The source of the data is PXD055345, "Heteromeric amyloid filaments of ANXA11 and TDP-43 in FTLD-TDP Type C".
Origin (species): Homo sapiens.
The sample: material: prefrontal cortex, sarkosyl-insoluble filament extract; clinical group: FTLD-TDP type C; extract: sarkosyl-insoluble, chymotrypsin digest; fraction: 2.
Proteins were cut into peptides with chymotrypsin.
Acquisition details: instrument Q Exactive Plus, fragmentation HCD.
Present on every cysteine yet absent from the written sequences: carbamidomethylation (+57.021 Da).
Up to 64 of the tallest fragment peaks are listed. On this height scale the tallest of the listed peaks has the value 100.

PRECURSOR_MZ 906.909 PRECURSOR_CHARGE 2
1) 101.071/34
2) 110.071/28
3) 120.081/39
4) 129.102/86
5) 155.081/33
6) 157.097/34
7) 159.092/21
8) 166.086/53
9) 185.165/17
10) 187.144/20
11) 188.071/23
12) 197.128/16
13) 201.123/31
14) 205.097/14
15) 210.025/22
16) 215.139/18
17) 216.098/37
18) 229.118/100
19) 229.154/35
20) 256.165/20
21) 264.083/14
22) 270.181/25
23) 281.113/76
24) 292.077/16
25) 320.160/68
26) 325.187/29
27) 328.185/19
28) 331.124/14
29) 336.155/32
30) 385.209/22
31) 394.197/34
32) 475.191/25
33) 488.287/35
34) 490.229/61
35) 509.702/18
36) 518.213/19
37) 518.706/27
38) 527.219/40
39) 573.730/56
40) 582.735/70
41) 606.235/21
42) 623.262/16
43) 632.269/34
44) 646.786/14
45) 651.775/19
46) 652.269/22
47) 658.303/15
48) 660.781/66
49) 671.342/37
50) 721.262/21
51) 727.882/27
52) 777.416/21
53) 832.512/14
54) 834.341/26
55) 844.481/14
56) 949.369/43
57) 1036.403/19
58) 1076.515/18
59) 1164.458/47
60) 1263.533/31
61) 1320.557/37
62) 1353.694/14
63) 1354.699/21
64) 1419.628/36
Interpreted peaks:
- y1, 166.09
- y2, 281.11
- y3, 394.20
- y7, 777.42
- b2, 292.08
- b5, 606.24
- b6, 721.26
- b7, 834.34
- b8, 949.37
- b8^2, 475.19
- b9, 1036.40
- b9^2, 518.71
- b10, 1164.46
- b10^2, 582.74
- b11, 1263.53
- b11^2, 632.27
- b12, 1320.56
- b12^2, 660.78
- b13, 1419.63
- b9-H2O^2, 509.70
- b10-H2O^2, 573.73
- b11-H2O^2, 623.26
- b12-H2O^2, 651.78
- b12-NH3^2, 652.27
- a2, 264.08
- internal VG-CO, 129.10
- internal VG, 157.10
- internal DL-CO, 201.12
- internal SQ, 216.10
- internal DL, 229.12
- internal VGV, 256.17
- internal GVI, 270.18
- internal VID, 328.19
- internal DSQ, 331.12
- internal GVID, 385.21
- imm(Q), 101.07
- imm(F), 120.08
Candidates: {"CMKGEDLDSQVGVIDF": "99%"}
Mods: only the fixed ones | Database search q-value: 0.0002 | Protein match: Protein RUFY3 (RUFY3, Q7L099) | Observed mass: 1811.803 Da | Order not shown by the fragments: C1-M2, K3-E5